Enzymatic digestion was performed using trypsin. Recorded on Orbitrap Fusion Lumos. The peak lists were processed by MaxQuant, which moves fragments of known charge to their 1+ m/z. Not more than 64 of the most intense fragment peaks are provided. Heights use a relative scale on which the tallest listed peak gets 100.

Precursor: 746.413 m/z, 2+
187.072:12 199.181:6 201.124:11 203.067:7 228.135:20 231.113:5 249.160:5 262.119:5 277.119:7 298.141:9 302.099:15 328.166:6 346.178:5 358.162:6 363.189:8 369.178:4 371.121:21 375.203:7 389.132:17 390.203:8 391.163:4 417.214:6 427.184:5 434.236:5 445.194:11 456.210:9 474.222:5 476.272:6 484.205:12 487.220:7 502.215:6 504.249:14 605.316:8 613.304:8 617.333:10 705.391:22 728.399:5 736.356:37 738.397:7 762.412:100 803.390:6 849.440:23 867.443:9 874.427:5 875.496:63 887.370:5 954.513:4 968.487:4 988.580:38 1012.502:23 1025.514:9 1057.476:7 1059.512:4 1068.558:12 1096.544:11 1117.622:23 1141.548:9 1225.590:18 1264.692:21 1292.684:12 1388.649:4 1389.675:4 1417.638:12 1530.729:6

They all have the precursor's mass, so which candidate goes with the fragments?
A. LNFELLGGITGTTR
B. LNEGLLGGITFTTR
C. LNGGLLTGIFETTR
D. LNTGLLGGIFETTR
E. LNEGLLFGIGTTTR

LNFELLGGITGTTR (A).

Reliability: 0.99
Fragment annotation: {"y8": 762.412, "y9": 875.496, "y10": 988.580, "y11": 1117.622, "y7": 705.391, "y12": 1264.692, "b2": 228.135, "b4": 504.249, "b5": 617.333, "int(FEL)": 390.203, "b4-NH3": 487.220, "int(FE)": 277.119, "b3": 375.203, "y4-NH3": 417.214, "int(NF)": 262.119, "y4": 434.236, "int(NFE)": 391.163}